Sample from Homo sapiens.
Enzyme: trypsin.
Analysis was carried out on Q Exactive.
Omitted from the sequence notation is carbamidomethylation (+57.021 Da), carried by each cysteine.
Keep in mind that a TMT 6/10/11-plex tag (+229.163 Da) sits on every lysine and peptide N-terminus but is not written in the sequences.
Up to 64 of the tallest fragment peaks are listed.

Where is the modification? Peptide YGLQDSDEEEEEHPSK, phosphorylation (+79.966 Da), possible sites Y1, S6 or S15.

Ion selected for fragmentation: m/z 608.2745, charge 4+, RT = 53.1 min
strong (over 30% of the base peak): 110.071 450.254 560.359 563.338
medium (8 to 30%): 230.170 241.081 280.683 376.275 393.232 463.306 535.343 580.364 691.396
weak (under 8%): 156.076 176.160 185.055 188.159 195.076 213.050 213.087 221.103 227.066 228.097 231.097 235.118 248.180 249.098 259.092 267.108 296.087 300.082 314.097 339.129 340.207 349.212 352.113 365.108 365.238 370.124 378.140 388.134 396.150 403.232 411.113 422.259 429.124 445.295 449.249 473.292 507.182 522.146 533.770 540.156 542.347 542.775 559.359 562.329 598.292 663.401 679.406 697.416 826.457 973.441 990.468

The peptide is YGLQDS[Phospho]DEEEEEHPSK; the site is S6. With the modification on S6 there is a fit to b1 at 393.232, b2 at 450.254 and b3 at 563.338; with it on Y1 there is not. A fit to y3^2 at 280.683, y2 at 463.306 and y3 at 560.359 is obtained with S6 and not with S15.

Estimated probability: 99%
Fragment ions:
  110.071 imm(H)
  230.170 whole tag
  231.097 internal-EE-CO
  235.118 internal-HP
  241.081 internal-EE-H2O
  249.098 internal-EH-H2O
  259.092 internal-EE
  267.108 internal-EH
  280.683 y3^2
  340.207 y4-H2O^2
  349.212 y4^2
  365.238 a1
  370.124 internal-EEE-H2O
  376.275 y1
  378.140 internal-EEH-H2O
  388.134 internal-EEE
  393.232 b1
  396.150 internal-EEH
  422.259 a2
  445.295 y2-H2O
  450.254 b2
  463.306 y2
  533.770 y7-H2O^2
  535.343 a3
  542.347 y3-H2O
  542.775 y7^2
  560.359 y3
  563.338 b3
  598.292 y8-H2O^2
  663.401 a4
  679.406 y4-H2O
  691.396 b4
  697.416 y4
  826.457 y5
  990.468 b7-H3PO4